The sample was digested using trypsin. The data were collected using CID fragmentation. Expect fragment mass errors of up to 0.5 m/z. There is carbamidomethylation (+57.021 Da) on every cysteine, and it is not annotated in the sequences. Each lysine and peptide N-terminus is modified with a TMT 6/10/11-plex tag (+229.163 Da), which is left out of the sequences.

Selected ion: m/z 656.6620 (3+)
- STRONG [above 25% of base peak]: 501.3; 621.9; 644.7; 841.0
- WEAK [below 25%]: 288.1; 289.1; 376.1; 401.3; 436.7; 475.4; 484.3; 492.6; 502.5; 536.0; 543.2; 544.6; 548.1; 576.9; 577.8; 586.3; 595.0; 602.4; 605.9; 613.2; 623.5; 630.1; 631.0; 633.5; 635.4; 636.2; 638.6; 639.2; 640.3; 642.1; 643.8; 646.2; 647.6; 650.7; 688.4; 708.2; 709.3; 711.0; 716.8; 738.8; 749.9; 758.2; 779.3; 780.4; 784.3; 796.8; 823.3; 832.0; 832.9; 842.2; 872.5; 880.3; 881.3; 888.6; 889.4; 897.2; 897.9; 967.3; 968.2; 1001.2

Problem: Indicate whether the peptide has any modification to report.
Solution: No, none to report.

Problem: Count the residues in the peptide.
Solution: Its length is 15 residues.

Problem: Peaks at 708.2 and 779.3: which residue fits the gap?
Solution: Observed difference: 71.1. Matching residue: alanine (A). Residue mass: 71.0.

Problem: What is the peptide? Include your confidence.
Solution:
* AVDENNESTACFLIR - near certain

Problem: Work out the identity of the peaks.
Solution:
288.1,y2 +IR
708.2,y5 +CFL
779.3,y6 +A
880.3,y7 +T
967.3,y8 +S
484.3,y8(2+)
605.9,y10(2+) +NE
758.2,b5
501.3,b7(2+) +NE
544.6,b8(2+) +S
784.3,b12(2+)
841.0,b13(2+) +L
897.9,b14(2+) +I
586.3,b9-H2O(2+)
621.9,b10-H2O(2+)
709.3,y5+i
780.4,y6+i
881.3,y7+i
968.2,y8+i